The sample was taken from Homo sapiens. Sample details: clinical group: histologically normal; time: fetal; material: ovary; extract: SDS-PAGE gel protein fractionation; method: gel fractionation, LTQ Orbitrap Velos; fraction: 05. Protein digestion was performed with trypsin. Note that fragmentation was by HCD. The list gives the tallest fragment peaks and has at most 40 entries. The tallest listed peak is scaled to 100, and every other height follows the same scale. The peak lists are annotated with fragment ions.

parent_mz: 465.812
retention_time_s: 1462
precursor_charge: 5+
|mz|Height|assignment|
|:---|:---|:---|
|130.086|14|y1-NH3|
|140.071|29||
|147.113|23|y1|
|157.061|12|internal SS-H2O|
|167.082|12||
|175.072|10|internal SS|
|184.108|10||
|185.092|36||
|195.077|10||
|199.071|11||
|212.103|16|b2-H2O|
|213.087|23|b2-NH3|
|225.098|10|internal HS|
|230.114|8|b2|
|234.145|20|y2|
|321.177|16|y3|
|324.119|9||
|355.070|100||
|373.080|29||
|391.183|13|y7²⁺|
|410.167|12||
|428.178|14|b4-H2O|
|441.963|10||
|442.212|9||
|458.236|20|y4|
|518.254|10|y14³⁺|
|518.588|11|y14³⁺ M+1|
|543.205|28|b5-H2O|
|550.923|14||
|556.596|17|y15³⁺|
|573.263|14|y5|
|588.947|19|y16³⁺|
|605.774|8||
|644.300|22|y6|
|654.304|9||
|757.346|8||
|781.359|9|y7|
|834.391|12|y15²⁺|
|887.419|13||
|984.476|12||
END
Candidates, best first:
#1 QTESDPDADRTTLNHADHSSK - 99%
Elemental formula: C92H145N31O40
Intensity explained: 50%
Protein: EH domain-binding protein 1 (EHBP1, Q8NDI1)
Precursor neutral mass: 2324.024 Da